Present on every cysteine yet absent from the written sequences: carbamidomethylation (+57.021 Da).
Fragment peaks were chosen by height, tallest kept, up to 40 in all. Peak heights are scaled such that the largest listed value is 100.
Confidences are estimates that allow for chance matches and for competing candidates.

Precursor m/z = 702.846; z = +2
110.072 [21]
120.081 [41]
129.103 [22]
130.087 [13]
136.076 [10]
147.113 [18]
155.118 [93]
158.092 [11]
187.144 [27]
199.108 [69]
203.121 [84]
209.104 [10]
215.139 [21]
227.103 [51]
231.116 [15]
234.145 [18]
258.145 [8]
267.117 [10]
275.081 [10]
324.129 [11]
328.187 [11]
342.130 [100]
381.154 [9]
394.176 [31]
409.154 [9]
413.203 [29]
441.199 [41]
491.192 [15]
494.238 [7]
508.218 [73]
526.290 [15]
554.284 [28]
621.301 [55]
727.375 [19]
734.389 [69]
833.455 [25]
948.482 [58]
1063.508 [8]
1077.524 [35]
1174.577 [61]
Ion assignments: 147.113: y_1; 234.145: y_2; 394.176: y_3; 508.218: y_4; 621.301: y_5; 734.389: y_6; 833.455: y_7; 948.482: y_8; 1077.524: y_9; 1174.577: y_10; 231.116: b_2; 129.103: y_1-18; 130.087: y_1-17; 491.192: y_4-17; 203.121: a_2; 199.108: PE-28 internal; 227.103: PE internal; 275.081: NC internal; 328.187: DVL internal; 342.130: PED internal; 441.199: PEDV internal; 554.284: PEDVL internal
Peptide candidates:
1) VMPEDVLINCSK (very high, 99%)
Mods: only the fixed ones | Theoretical neutral mass: 1403.6789 Da | Cleavages seen: 10 of 11 | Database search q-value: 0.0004 | Measured neutral mass: 1403.677 Da

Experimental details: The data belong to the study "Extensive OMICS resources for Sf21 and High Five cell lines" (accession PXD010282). Species in the dataset: Spodoptera frugiperda and Trichoplusia ni. The peptides come from proteins digested with trypsin. The software merged each recognised isotope cluster into one peak at charge 1.